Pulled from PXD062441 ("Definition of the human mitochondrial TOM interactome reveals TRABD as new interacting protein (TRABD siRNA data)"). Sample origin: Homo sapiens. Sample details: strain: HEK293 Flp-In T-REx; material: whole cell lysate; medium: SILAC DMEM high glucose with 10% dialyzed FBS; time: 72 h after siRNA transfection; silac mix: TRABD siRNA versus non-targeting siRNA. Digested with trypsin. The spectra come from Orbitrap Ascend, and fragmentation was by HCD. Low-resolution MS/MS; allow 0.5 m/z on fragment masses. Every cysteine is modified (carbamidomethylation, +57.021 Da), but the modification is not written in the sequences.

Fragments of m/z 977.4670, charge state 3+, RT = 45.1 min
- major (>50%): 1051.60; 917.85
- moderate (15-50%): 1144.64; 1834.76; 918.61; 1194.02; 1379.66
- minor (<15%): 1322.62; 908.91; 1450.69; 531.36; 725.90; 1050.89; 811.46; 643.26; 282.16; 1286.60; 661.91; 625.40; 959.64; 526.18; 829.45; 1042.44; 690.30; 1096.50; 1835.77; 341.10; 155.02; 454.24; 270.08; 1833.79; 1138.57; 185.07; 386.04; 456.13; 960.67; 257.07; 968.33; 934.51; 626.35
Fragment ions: {"y1": 185.07, "b3-H2O": 270.08, "y2": 282.16, "b4-H2O": 341.10, "b6-H2O": 526.18, "y4": 531.36, "b7-H2O": 625.40, "b7": 643.26, "y12^2+": 661.91, "y13^2+": 690.30, "y14^2+": 725.90, "b9-H2O": 811.46, "b9": 829.45, "y18-H2O^2+": 908.91, "y18^2+": 917.85, "y21-H2O^2+": 1042.44, "y21^2+": 1051.60, "b12": 1096.50, "y10": 1138.57, "y23^2+": 1144.64, "y24^2+": 1194.02, "y26^2+": 1286.60, "y12": 1322.62, "y13": 1379.66, "y14": 1450.69, "y18": 1834.76, "y18 M+1": 1835.77}
Match: GTEAGQVGEPGIPTGEAGPSCSSASDK(+8)LPR(+10) (90%)
Matched intensity: 83%